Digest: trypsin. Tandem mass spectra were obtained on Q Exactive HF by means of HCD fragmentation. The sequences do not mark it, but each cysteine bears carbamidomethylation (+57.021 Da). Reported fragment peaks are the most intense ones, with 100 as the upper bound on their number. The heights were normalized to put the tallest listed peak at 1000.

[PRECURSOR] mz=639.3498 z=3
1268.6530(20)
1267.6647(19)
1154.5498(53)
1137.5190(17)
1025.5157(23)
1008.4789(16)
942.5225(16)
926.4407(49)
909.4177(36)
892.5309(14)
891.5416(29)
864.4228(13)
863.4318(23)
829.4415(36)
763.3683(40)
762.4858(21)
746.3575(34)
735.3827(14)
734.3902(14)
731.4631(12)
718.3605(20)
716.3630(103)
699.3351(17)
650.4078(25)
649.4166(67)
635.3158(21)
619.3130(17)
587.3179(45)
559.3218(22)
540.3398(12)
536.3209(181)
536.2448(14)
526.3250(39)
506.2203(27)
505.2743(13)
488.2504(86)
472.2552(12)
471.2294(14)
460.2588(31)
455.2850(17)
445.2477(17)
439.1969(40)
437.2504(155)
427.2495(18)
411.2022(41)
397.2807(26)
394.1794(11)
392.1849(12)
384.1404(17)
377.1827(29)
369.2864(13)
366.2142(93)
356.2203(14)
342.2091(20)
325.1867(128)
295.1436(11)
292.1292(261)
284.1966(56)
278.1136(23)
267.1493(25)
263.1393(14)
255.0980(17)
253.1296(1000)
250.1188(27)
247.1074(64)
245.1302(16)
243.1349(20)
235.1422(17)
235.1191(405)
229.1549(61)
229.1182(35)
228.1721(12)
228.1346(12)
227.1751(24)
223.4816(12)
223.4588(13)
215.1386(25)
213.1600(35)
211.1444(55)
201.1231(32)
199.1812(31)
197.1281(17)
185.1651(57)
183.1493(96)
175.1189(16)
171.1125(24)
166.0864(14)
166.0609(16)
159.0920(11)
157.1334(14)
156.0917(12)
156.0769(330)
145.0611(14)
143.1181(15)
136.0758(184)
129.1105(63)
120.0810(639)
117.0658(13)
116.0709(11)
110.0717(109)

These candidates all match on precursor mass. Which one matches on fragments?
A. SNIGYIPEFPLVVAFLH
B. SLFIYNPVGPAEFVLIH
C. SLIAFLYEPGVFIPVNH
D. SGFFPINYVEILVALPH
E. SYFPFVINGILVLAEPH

Candidate D, SGFFPINYVEILVALPH. Matched b and y fragment ions: 1 for A, 2 for B, 2 for C, 14 for D and 4 for E.

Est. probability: 0.99
What each peak is: 110.0717: immonium H, 117.0658: a(2), 120.0810: immonium F, 136.0758: immonium Y, 143.1181: int(VA-CO), 145.0611: b(2), 156.0769: y(1), 171.1125: int(VA), 183.1493: int(PI-CO), 185.1651: int(LV-CO), 199.1812: int(IL-CO), 201.1231: int(VE-CO), 211.1444: int(PI), 213.1600: int(LV), 215.1386: int(EI-CO), 227.1751: int(IL), 228.1346: int(IN), 229.1182: int(VE), 235.1191: y(2)-H2O, 235.1422: int(YV-CO), 243.1349: int(EI), 245.1302: int(FP), 250.1188: int(NY-CO), 253.1296: y(2), 263.1393: int(YV), 267.1493: int(FF-CO), 278.1136: int(NY), 284.1966: int(LVA), 292.1292: b(3), 295.1436: int(FF), 325.1867: int(PIN), 356.2203: int(EIL), 366.2142: y(3), 377.1827: int(NYV), 392.1849: int(YVE), 397.2807: int(ILVA), 411.2022: a(4), 437.2504: y(4), 439.1969: b(4), 455.2850: int(VEIL), 472.2552: int(FPIN), 488.2504: int(PINY), 536.2448: b(5), 536.3209: y(5), 587.3179: int(PINYV), 716.3630: int(PINYVE), 735.3827: a(7), 746.3575: b(7)-NH3, 762.4858: y(7), 763.3683: b(7), 909.4177: b(8)-NH3, 926.4407: b(8), 1008.4789: b(9)-NH3, 1025.5157: b(9), 1137.5190: b(10)-NH3, 1154.5498: b(10)